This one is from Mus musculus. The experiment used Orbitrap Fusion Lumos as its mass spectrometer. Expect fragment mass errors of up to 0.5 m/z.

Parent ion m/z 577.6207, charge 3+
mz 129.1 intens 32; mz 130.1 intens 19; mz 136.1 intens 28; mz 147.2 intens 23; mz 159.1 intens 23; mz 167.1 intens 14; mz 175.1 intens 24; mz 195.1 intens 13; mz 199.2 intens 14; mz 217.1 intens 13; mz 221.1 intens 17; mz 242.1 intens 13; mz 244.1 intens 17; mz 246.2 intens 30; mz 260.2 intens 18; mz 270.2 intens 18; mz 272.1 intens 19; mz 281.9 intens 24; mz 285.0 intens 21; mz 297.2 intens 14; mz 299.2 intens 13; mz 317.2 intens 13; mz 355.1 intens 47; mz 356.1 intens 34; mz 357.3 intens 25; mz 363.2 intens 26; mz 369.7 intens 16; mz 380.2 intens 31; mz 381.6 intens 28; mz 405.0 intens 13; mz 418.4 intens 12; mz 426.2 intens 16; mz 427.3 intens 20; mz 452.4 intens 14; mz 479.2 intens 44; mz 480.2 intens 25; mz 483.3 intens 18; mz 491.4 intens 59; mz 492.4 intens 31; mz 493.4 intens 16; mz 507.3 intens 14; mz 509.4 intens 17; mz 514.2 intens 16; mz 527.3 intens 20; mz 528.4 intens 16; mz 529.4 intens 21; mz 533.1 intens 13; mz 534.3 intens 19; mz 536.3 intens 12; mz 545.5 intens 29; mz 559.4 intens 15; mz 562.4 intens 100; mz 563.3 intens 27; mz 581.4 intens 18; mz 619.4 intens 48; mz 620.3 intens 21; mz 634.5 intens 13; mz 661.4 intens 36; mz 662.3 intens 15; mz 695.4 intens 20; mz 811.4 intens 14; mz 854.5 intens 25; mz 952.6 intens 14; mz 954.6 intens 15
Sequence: HGPAQAVTGTSVTS(+79.97)PIK
Certainty: 50%
Alternative assignments: HGPAQAVTGTS(+79.97)VTSPIK [25%]; HGPAQAVTGT(+79.97)SVTSPIK [10%]; HGPAQAVTGTSVT(+79.97)SPIK [5%]
Positional isomers that this scan does not fully resolve.
Protein: Cyclin-T2 (Ccnt2, Q7TQK0)
Position in protein: 464-480
Measured neutral mass: 1729.840 Da
Ion assignments (best match): 147.2 (y(1)), 260.2 (y(2)), 357.3 (y(3)), 811.4 (y(7)), 195.1 (b(2)), 363.2 (b(4)), 491.4 (b(5)), 246.2 (b(5) 2+), 562.4 (b(6)), 281.9 (b(6) 2+), 661.4 (b(7)), 129.1 (y(1)-H2O), 563.3 (b(6) 13C), 662.3 (b(7) 13C)